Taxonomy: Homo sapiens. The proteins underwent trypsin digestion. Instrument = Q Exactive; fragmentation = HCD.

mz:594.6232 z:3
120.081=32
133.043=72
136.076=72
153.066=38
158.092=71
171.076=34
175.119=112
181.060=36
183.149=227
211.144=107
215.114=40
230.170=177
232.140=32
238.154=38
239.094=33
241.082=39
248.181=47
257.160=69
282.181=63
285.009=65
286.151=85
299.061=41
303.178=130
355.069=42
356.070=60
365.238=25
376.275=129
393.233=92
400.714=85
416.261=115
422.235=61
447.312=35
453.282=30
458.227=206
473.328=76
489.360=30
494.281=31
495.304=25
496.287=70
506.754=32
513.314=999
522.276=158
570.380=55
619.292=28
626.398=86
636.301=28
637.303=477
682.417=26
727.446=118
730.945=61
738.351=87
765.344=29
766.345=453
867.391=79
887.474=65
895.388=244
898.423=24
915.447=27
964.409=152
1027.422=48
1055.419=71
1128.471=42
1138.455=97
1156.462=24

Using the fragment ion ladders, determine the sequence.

A neutral mass of 1780.848 Da follows from the precursor at m/z 594.6232 with charge 3+.

y series, C-terminal residue first, counted from water plus a proton (19.018):
y1 175.119: +156.101 = R
y2 232.140: +57.021 = G
y3 303.178: +71.038 = A
y4 416.261: +113.083 = L/I
y5 513.314: +97.053 = P
y6 626.398: +113.084 = L/I
y7 727.446: +101.048 = T
y8 887.474: +160.028 = C(+57.02)
MH+ minus the last y ion: 894.38 = an unassigned stretch

With a proton (1.007) as the starting point, the b ladder from the N-terminus reads:
b1 393.233: +392.226 = Y with the terminal +229.16
b2 522.276: +129.043 = E
b3 637.303: +115.027 = D
b4 766.345: +129.042 = E
b5 895.388: +129.043 = E
b6 1055.419: +160.031 = C(+57.02)
b7 1156.462: +101.043 = T

The peptide comes out as (+229.16)-YEDEEC(+57.02)TLPIAGR, calculated mass 1780.850 Da. The steps do not tell L from I, so the letters chosen there are not shown by the ladders.

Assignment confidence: 0.99
Assignments: 133.043 is imm. C(cam), 136.076 is imm. Y, 158.092 is y1-NH3, 175.119 is y1, 183.149 is internal LP-CO, 211.144 is internal LP, 215.114 is y2-NH3, 230.170 is tag ion, 232.140 is y2, 257.160 is y5++, 282.181 is internal PIA, 286.151 is y3-NH3, 303.178 is y3, 365.238 is a1, 393.233 is b1, 416.261 is y4, 494.281 is a2, 496.287 is y5-NH3, 513.314 is y5, 522.276 is b2, 619.292 is b3-H2O, 626.398 is y6, 637.303 is b3, 727.446 is y7, 738.351 is a4, 766.345 is b4, 867.391 is a5, 887.474 is y8, 895.388 is b5, 1027.422 is a6, 1055.419 is b6, 1128.471 is a7, 1138.455 is b7-H2O, 1156.462 is b7